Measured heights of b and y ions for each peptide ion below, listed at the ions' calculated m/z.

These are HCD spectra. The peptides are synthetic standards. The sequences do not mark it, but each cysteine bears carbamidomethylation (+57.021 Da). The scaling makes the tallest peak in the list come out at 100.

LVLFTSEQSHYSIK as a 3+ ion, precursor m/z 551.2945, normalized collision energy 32
[1326.632, 7] y11, [1179.564, 56] y10, [1078.516, 44] y9,
[991.484, 20] y8, [862.442, 21] y7, [769.896, 7] y13^2,
[734.383, 26] y6, [720.362, 46] y12^2, [663.820, 59] y11^2,
[647.351, 15] y5, [590.286, 72] y10^2, [539.762, 33] y9^2,
[510.292, 18] y4, [496.246, 8] y8^2, [431.725, 2] y7^2,
[347.229, 21] y3, [326.244, 11] b3, [260.197, 8] y2,
[213.160, 100] b2, [147.113, 27] y1

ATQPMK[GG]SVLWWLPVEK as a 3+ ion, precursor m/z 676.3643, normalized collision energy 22
[1256.646, 5] b10, [1070.566, 27] b9, [957.519, 44] y7,
[928.000, 8] y14^2, [863.971, 100] y13^2, [815.445, 4] y12^2,
[778.408, 6] b12^2, [771.440, 49] y6, [721.866, 4] b11^2,
[628.826, 11] b10^2, [585.361, 22] y5, [535.787, 16] b9^2,
[529.244, 3] b5, [479.263, 18] y7^2, [472.277, 33] y4,
[386.224, 4] y6^2, [301.151, 11] b3, [173.092, 6] b2,
[147.113, 9] y1

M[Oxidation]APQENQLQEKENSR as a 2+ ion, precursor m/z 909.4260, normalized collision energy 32
[1599.772, 5] y13, [1374.661, 5] y11, [1245.618, 11] y10,
[1131.575, 5] y9, [1003.517, 9] y8, [928.419, 1] b8,
[890.433, 10] y7, [835.908, 5] y14^2, [800.390, 100] y13^2,
[762.374, 8] y6, [751.863, 3] y12^2, [687.834, 3] y11^2,
[633.331, 9] y5, [505.237, 8] y4, [444.191, 3] b4,
[376.194, 8] y3, [262.151, 4] y2, [219.080, 5] b2,
[175.119, 1] y1

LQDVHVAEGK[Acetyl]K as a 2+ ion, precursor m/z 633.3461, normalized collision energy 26
[1119.579, 20] b10, [1024.542, 100] y9, [949.474, 5] b9,
[909.515, 32] y8, [892.452, 21] b8, [810.447, 83] y7,
[763.410, 15] b7, [692.373, 26] b6, [673.388, 41] y6,
[593.304, 35] b5, [576.804, 43] y10^2, [574.320, 59] y5,
[512.775, 44] y9^2, [503.282, 25] y4, [456.245, 20] b4,
[455.261, 19] y8^2, [405.727, 7] y7^2, [374.240, 18] y3,
[357.177, 52] b3, [242.150, 51] b2, [147.113, 30] y1

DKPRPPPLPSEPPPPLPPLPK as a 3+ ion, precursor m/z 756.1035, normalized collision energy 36
[1365.778, 2] y13, [1311.706, 2] b12, [1268.725, 3] y12,
[1214.653, 49] b11, [1181.693, 2] y11, [1085.610, 2] b10,
[1052.650, 42] y10, [1012.091, 3] y19^2, [998.578, 2] b9,
[955.598, 44] y9, [901.525, 58] b8, [885.514, 3] y17^2,
[858.545, 80] y8, [788.441, 1] b7, [761.492, 29] y7,
[753.409, 2] b14^2, [704.883, 4] b13^2, [691.389, 3] b6,
[683.392, 3] y13^2, [664.439, 2] y6, [656.356, 7] b12^2,
[607.830, 13] b11^2, [594.336, 4] b5, [551.355, 85] y5,
[543.309, 7] b10^2, [526.829, 100] y10^2, [499.793, 8] b9^2,
[497.283, 24] b4, [478.302, 72] y9^2, [454.302, 5] y4,
[451.266, 15] b8^2, [429.776, 78] y8^2, [394.724, 13] b7^2,
[381.250, 8] y7^2, [357.250, 3] y3, [346.198, 13] b6^2,
[341.182, 1] b3, [244.166, 72] y2, [244.129, 5] b2,
[147.113, 7] y1

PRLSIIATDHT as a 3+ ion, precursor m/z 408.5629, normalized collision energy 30
[751.482, 1] b7, [680.445, 9] b6, [657.320, 10] y6,
[567.361, 100] b5, [552.812, 2] b10^2, [544.236, 53] y5,
[473.199, 18] y4, [454.277, 49] b4, [372.151, 10] y3,
[367.245, 3] b3, [257.124, 19] y2, [254.161, 5] b2,
[227.642, 6] b4^2, [120.066, 46] y1

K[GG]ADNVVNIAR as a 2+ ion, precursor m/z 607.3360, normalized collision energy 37
[971.527, 82] y9, [900.490, 100] y8, [785.463, 57] y7,
[671.420, 28] y6, [642.321, 6] b5, [572.352, 60] y5,
[473.283, 34] y4, [429.209, 8] b3, [428.220, 4] b7^2,
[359.240, 11] y3, [314.182, 21] b2, [246.156, 16] y2,
[175.119, 28] y1

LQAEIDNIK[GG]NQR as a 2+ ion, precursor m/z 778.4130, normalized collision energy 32
[1314.676, 100] y10, [1243.639, 38] y9, [1114.596, 63] y8,
[1001.512, 84] y7, [886.485, 45] y6, [772.442, 16] y5,
[659.358, 39] y4, [657.842, 4] y10^2, [442.230, 16] b4,
[417.220, 27] y3, [313.187, 28] b3, [303.178, 7] y2,
[242.150, 67] b2, [175.119, 13] y1

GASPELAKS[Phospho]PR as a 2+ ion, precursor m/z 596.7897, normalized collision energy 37
[977.482, 4] y8, [751.386, 11] y6, [638.302, 8] y5,
[489.244, 14] y8^2, [272.172, 100] y2, [216.098, 10] b3,
[175.119, 14] y1, [129.066, 16] b2

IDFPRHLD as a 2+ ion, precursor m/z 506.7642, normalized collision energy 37
[899.437, 73] y7, [784.410, 66] y6, [766.399, 29] b6,
[637.342, 100] y5, [629.341, 13] b5, [540.289, 11] y4,
[450.222, 5] y7^2, [392.709, 14] y6^2, [384.188, 14] y3,
[383.703, 6] b6^2, [319.174, 14] y5^2, [229.118, 41] b2

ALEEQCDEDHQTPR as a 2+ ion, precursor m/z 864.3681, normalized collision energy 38
[1543.608, 3] y12, [1414.565, 8] y11, [1285.523, 16] y10,
[1157.464, 39] y9, [997.433, 30] y8, [882.406, 29] y7,
[753.364, 23] y6, [707.786, 3] y11^2, [643.265, 2] y10^2,
[638.337, 100] y5, [579.236, 6] y9^2, [501.278, 34] y4,
[499.220, 2] y8^2, [443.214, 5] b4, [373.219, 33] y3,
[314.171, 21] b3, [272.172, 57] y2, [185.128, 57] b2,
[175.119, 14] y1

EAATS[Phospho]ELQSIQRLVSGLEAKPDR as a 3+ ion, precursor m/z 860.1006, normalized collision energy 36
[1184.663, 10] y11, [1071.579, 18] y10, [1020.066, 29] y18^2,
[972.511, 88] y9, [955.545, 69] y17^2, [899.003, 99] y16^2,
[885.479, 27] y8, [834.973, 100] y15^2, [828.457, 8] y7,
[791.457, 28] y14^2, [734.915, 30] y13^2, [715.373, 24] y6,
[697.819, 4] b12^2, [670.886, 19] y12^2, [586.331, 30] y5,
[515.294, 10] y4, [486.759, 11] y9^2, [443.243, 6] y8^2,
[414.732, 3] y7^2, [387.199, 30] y3, [373.172, 4] b4,
[272.124, 11] b3, [201.087, 35] b2, [175.119, 52] y1